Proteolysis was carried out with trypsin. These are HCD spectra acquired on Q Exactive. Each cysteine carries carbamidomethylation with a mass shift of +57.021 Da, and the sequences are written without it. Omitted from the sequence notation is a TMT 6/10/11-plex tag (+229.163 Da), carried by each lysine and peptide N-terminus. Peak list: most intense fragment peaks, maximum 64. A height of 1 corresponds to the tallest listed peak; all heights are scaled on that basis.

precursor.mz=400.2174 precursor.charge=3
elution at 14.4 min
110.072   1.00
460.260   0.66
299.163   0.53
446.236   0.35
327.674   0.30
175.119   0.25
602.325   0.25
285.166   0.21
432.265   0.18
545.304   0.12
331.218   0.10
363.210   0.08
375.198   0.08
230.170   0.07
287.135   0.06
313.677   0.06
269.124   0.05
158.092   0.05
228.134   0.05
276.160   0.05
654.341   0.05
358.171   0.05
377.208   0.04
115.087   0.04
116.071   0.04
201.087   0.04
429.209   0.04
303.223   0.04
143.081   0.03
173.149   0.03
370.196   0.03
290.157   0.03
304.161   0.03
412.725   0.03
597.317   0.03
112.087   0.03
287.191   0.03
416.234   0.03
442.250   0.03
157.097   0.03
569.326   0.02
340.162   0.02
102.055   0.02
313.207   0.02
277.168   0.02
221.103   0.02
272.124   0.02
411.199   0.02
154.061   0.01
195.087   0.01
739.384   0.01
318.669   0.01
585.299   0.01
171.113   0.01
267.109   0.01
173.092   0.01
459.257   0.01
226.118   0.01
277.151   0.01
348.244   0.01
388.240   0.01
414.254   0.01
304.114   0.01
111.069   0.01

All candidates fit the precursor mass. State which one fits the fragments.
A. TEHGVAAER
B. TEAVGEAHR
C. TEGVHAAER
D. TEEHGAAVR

A = TEHGVAAER. Matches (b and y ions) = 16 for A, 5 for B, 10 for C and 5 for D.

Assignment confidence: 99%
Fragment annotation: Imm-E 102.055 | Imm-H 110.072 | Imm-R-NH3 112.087 | internal-AA-CO 115.087 | internal-AA 143.081 | internal-GV 157.097 | y1-NH3 158.092 | internal-VA 171.113 | internal-AE-CO 173.092 | y1 175.119 | internal-HG 195.087 | internal-AE 201.087 | internal-GVA 228.134 | whole tag 230.170 | internal-EH 267.109 | internal-AAE 272.124 | y2-NH3 287.135 | b3-H2O²⁺ 290.157 | b3²⁺ 299.163 | a1 303.223 | y2 304.161 | b4-H2O²⁺ 318.669 | b4²⁺ 327.674 | b1 331.218 | y3-NH3 358.171 | y7²⁺ 370.196 | y3 375.198 | b5²⁺ 377.208 | b6²⁺ 412.725 | y4-NH3 429.209 | a2 432.265 | b2-H2O 442.250 | y4 446.236 | b2 460.260 | y5 545.304 | a3 569.326 | y6-NH3 585.299 | b3 597.317 | y6 602.325 | b4 654.341 | y7 739.384